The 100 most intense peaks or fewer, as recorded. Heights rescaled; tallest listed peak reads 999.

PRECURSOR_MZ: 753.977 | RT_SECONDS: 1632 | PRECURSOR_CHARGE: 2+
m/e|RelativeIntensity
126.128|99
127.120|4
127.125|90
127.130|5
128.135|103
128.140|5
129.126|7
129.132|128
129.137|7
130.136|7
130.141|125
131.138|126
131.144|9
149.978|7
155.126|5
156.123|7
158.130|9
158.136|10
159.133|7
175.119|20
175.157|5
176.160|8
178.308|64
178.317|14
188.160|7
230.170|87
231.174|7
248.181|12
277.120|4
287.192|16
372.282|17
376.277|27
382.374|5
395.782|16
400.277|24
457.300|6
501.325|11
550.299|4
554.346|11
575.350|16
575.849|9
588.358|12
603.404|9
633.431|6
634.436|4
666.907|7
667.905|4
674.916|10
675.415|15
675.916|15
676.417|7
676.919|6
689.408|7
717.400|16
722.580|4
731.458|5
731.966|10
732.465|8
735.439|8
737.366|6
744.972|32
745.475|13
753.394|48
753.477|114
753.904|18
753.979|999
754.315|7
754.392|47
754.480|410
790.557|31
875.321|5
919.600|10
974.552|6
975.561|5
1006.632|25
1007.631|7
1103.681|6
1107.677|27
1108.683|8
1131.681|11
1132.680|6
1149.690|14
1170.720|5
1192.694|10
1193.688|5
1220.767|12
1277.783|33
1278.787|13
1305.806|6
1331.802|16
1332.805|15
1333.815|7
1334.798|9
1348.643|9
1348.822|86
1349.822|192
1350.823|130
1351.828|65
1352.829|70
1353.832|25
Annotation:
y1	376.28
y3	790.56
y4	919.60
y5	1006.63
y6	1107.68
y6 2+	554.35
y7	1220.77
b1	287.19
b2	400.28
b3	501.33
b4	588.36
b5	717.40
b7	1131.68
a2	372.28
a5	689.41
a7	1103.68
p-H2O 2+	744.97
p 2+	753.98
cleaved tag	230.17
tag reporter	126.13
tag reporter	127.12
tag reporter	127.13
tag reporter	127.13
tag reporter	128.14
tag reporter	128.14
tag reporter	129.13
tag reporter	129.13
tag reporter	129.14
tag reporter	130.14
tag reporter	130.14
tag reporter	131.14
tag reporter	131.14
cleaved tag 13C	231.17
p-H2O 2+ 13C	745.48
p 2+ 13C	754.48
y5 13C	1007.63
y6 13C	1108.68
b7 13C	1132.68
Assignment: (tmt)-GLTSEGK(tmt)K(tmt)
Reliability: very strong
Molecular formula: C58[13C]12H122N13[15N]3O19 | Theoretical neutral mass: 1505.9386 Da | Cleavages seen: 6 of 7 | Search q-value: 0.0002 | Precursor neutral mass: 1505.939 Da

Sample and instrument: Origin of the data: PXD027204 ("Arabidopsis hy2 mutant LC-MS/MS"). The material is from Arabidopsis thaliana. The study asks how the phytochromobilin synthase gene HY2 takes part in the salt stress response of Arabidopsis. Seedlings of wild type (Col-4) and the hy2 mutant were treated with 200 mM NaCl or water (mock) for 5 h. Proteins were compared by TMT6-labelled quantitative proteomics with peptide pre-fractionation. Experimental condition: strain: Col-4; material: seedlings; genotype: wild type; medium: half-strength Murashige and Skoog, 1% sucrose, agar; fraction: 5. Enzyme: trypsin. Run on Orbitrap Fusion Lumos, fragmented with HCD.